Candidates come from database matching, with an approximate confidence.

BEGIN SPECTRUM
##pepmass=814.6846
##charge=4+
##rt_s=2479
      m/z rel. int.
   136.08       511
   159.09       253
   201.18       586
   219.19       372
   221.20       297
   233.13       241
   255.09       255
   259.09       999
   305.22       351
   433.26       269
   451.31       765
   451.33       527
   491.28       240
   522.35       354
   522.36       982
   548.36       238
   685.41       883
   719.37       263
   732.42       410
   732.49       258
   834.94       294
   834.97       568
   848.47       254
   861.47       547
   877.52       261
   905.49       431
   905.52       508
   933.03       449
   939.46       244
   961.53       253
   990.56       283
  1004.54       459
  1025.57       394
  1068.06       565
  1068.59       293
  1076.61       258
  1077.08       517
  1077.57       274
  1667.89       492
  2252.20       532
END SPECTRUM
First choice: [iTRAQ8plex]-QEGLEVLGWRPVPVNSSVVGYYAK[iTRAQ8plex] (confident)
Modifications: an iTRAQ 8-plex tag on the N-terminus and an iTRAQ 8-plex tag on K24 | Molecular formula: C136[13C]14H235N37[15N]2O41 | Precursor mass error: -25.2 ppm | Matched intensity: 49% | Bonds covered: 12 of 23 | Precursor neutral mass: 3254.709 Da
Ions assigned:
mz,ion
451.31,y1
522.35,y2
685.41,y3
848.47,y4
905.49,y5
1004.54,y6
433.26,b1
732.42,b4
861.47,b5
834.97,b12^2
933.03,b14^2
1077.08,b17^2
2252.20,b18
961.53,y15-H2O^2
1068.06,b17-H2O^2
136.08,imm. Y
159.09,imm. W
1077.57,b17^2 13C

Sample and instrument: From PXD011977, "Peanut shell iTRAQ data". The specimen is from Arachis hypogaea. Sample conditions: run type: fraction series; material: shell; extract: high-pH reversed-phase peptide fraction; itraq channels: mixed treatment conditions. Enzyme: trypsin. Analysis was carried out on TripleTOF 5600.